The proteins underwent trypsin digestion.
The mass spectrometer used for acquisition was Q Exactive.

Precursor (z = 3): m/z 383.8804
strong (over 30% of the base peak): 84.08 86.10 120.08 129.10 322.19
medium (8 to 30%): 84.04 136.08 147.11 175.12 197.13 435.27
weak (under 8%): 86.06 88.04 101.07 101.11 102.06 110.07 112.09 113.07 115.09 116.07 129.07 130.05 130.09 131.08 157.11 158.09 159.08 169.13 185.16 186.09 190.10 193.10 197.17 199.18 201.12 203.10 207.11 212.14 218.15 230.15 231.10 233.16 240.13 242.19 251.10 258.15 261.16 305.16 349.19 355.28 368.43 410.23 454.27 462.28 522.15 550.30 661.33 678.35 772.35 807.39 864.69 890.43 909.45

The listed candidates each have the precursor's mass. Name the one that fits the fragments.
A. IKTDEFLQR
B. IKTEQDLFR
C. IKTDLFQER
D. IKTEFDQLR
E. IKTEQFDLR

B fits best. The number of matched b and y ions is 3 for A, 7 for B, 3 for C, 4 for D and 5 for E.

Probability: 0.99
Annotated peaks: 175.12 [y1] | 322.19 [y2] | 435.27 [y3] | 550.30 [y4] | 678.35 [y5] | 807.39 [y6] | 242.19 [b2] | 157.11 [y1-H2O] | 158.09 [y1-NH3] | 305.16 [y2-NH3] | 661.33 [y5-NH3] | 890.43 [y7-H2O] | 454.27 [b4-H2O] | 203.10 [internal TE-CO] | 212.14 [internal KT-H2O] | 230.15 [internal KT] | 231.10 [internal TE] | 233.16 [internal LF-CO] | 261.16 [internal LF] | 84.04 [Imm-E-H2O] | 84.08 [Imm-K-NH3] | 86.10 [Imm-L/I] | 88.04 [Imm-D] | 101.07 [Imm-Q] | 101.11 [Imm-K] | 102.06 [Imm-E] | 112.09 [Imm-R-NH3] | 120.08 [Imm-F]